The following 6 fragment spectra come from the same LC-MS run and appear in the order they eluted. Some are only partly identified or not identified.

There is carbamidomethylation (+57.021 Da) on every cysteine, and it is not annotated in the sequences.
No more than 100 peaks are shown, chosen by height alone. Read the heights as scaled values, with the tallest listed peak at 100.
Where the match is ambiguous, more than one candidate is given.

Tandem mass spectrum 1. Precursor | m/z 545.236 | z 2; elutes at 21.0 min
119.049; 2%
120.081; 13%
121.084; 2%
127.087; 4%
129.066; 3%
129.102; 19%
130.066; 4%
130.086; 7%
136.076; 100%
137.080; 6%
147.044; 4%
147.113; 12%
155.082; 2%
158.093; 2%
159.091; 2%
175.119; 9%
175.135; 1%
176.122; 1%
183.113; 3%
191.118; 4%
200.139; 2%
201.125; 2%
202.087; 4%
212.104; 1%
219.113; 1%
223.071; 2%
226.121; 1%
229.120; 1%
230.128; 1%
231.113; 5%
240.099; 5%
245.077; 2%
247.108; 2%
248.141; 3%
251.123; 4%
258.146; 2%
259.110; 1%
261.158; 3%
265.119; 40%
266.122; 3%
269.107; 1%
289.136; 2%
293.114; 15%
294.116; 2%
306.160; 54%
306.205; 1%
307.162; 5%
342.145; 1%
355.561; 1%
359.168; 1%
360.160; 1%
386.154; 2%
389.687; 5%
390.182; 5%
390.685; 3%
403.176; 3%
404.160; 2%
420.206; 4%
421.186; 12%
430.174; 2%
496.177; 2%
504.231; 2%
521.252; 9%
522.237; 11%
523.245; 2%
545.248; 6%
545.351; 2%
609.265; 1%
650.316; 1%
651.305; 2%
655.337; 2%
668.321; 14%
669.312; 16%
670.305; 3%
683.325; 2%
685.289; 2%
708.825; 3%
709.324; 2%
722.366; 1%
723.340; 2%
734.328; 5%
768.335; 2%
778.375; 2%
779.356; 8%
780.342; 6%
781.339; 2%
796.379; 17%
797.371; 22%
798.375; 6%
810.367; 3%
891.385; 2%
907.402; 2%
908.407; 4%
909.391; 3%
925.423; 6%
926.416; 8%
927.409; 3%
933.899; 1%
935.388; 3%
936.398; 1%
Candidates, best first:
1. YEQFTN[Deamidated]MR [0.80]
2. YEQ[Deamidated]FTNMR [0.05]
Fragment matches under the best match:
136.076 Imm-Y
306.160 y2
265.119 a2
797.371 y6
669.312 y5
293.114 b2
120.081 Imm-F
421.186 y3
522.237 y4
175.119 y1
779.356 y6-H2O
926.416 y7
137.080 Imm-Y 13C
780.342 y6-NH3
798.375 y6 13C
307.162 y2 13C
390.182 y6-H2O++
908.407 y7-H2O
266.122 a2 13C
909.391 y7-NH3
390.685 y6-H2O++ 13C
403.176 y3-H2O
121.084 Imm-F 13C
651.305 y5-H2O
158.093 y1-NH3
781.339 y6-NH3 13C
289.136 y2-NH3
294.116 b2 13C
404.160 y3-NH3
504.231 y4-H2O
523.245 y4 13C
176.122 y1 13C

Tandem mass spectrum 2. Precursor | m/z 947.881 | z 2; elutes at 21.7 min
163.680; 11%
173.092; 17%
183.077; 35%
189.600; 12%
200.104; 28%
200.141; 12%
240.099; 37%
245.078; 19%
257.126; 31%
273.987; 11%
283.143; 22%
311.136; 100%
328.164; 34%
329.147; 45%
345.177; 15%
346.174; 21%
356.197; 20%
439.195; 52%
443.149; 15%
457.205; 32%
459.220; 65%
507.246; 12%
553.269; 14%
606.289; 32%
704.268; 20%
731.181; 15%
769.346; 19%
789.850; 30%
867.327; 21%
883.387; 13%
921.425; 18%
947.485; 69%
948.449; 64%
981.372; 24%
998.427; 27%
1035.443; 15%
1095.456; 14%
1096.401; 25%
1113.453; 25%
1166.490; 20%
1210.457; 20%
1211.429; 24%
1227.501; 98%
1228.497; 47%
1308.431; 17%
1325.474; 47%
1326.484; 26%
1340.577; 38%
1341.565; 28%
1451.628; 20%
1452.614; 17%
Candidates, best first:
1. EAQQINDDNYFNS[Phospho]EK [0.95]
PTMs: phosphorylation on S13 | Matched intensity: 63%
Fragment matches:
311.136 b3-H2O
1227.501 y10-H3PO4
459.220 y4-H3PO4
439.195 b4-H2O
1228.497 y10-H3PO4 13C
1325.474 y10
329.147 b3
1340.577 y11-H3PO4
183.077 b2-H2O
328.164 int. AQQ
606.289 y5-H3PO4
457.205 b4
257.126 int. QQ
200.104 int. AQ
998.427 y8-H3PO4
1326.484 y10 13C
1096.401 y8
1113.453 y9-H3PO4
981.372 y7
1211.429 y9
867.327 y6
704.268 y5
769.346 y6-H3PO4
173.092 a2
345.177 y3-H3PO4
553.269 b5-NH3

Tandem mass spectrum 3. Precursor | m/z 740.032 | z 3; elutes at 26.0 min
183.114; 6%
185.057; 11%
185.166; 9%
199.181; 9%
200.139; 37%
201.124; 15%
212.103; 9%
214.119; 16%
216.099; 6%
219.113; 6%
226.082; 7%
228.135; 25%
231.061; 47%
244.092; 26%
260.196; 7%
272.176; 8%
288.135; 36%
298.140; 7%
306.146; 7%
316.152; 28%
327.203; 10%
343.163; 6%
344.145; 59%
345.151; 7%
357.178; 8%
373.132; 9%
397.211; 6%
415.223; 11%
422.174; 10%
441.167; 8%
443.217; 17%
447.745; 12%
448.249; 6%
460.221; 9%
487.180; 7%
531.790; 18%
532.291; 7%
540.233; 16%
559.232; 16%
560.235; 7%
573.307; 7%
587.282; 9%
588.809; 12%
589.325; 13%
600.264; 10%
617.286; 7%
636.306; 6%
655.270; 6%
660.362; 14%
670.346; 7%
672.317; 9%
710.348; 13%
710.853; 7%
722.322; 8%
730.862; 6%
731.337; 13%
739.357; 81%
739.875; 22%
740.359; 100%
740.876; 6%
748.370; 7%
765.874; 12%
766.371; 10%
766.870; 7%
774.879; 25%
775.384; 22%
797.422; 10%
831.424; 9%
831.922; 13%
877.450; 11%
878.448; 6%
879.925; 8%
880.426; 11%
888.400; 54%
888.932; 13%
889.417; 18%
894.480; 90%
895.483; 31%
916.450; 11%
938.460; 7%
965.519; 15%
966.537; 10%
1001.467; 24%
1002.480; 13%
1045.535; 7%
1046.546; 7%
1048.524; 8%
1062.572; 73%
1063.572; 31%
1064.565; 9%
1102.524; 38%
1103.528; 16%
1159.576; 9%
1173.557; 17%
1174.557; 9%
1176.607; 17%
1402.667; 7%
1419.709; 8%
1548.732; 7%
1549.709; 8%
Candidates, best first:
1. N[Deamidated]DIVNIENENPAPHATNNIK [0.95]
PTMs: deamidation on N1 | Matched intensity: 54%
Fragment matches:
894.480 y8
1062.572 y10
344.145 b3
231.061 b2
200.139 int. NI-CO
895.483 y8 13C
1063.572 y10 13C
316.152 a3
244.092 int. EN
774.879 y14++
228.135 int. NI
775.384 y14++ 13C
531.790 y10++
443.217 b4
1176.607 y11
214.119 int. VN
540.233 b5-NH3
965.519 y9
660.362 y6
831.922 y15++ 13C
710.348 y13++
589.325 y5
588.809 y11++
765.874 y14-H2O++
447.745 y8++
877.450 y8-NH3
880.426 y16-NH3++ 13C
797.422 y7
327.203 int. IVN
766.371 y14-H2O++ 13C
1159.576 y11-NH3
831.424 y15++
212.103 int. NP
357.178 int. NIE
1419.709 y13
879.925 y16-NH3++
345.151 b3 13C
226.082 int. EN-H2O
532.291 y10++ 13C
487.180 int. ENEN
260.196 y2
1548.732 y14
1402.667 y13-NH3
710.853 y13++ 13C
1045.535 y10-NH3
1046.546 y10-NH3 13C
670.346 b6
766.870 y14-H2O++ 13C2
448.249 y8++ 13C
216.099 int. TN
878.448 y8-NH3 13C

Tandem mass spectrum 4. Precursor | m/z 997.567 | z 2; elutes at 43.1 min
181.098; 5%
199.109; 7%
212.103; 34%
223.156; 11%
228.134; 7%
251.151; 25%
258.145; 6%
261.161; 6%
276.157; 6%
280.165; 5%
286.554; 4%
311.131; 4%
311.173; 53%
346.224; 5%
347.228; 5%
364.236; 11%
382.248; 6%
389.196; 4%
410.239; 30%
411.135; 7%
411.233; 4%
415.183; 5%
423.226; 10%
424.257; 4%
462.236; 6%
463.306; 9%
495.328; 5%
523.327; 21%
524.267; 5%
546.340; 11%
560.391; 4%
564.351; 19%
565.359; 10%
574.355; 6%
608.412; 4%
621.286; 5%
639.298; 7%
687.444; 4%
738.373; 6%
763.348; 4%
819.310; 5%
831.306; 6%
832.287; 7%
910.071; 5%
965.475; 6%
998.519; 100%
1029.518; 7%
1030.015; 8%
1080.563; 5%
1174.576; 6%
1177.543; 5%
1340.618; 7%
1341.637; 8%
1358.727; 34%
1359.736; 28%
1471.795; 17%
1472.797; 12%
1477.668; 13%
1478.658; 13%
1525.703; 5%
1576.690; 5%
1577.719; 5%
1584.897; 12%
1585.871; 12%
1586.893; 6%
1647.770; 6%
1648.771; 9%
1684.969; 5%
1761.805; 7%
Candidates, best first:
1. PNVVLIGEEVEQLNLSLK [0.90]
PTMs: none | Matched intensity: 35%
Fragment matches:
311.173 b3
212.103 b2
1358.727 y12
410.239 b4
1359.736 y12 13C
523.327 b5
1471.795 y13
1584.897 y14
1472.797 y13 13C
382.248 a4
574.355 y5
495.328 a5
415.183 int. GEEV
687.444 y6

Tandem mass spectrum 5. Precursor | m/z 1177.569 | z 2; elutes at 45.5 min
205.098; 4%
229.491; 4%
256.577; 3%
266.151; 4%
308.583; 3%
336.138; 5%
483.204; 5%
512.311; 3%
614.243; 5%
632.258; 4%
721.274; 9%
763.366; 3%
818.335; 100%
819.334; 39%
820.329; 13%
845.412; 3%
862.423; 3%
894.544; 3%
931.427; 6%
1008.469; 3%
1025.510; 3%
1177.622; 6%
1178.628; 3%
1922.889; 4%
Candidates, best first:
1. VLNSADYVYPSTLLPPAGCMW [0.90]
PTMs: only the fixed ones | Matched intensity: 84%
Fragment matches:
818.335 y7
819.334 y7 13C
721.274 y6
931.427 y8
614.243 int. PPAGCM
483.204 int. PPAGC
336.138 y2
266.151 int. PPA
1922.889 y17-H2O
205.098 y1
845.412 b8-NH3
512.311 int. PSTLL
763.366 b7
1008.469 b9-NH3
1025.510 b9
862.423 b8

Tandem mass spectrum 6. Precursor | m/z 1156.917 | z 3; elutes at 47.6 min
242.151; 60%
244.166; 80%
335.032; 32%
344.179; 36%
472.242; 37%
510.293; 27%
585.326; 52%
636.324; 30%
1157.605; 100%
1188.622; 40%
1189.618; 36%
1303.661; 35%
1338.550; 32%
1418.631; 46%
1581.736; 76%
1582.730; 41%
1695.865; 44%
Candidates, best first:
1. TELQLIDITEDGFVSLLYDN[Deamidated]GDTKDDLSLPK [0.60]
Fragment matches:
244.166 y2
1581.736 y14
242.151 int. LQ
585.326 b5
1582.730 y14 13C
1188.622 y11
472.242 b4
344.179 b3
1189.618 y11 13C
1303.661 y12

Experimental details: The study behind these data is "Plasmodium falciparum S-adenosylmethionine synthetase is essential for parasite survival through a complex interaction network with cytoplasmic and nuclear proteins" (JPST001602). Proteolysis was carried out with trypsin. Which fragmentation method? HCD.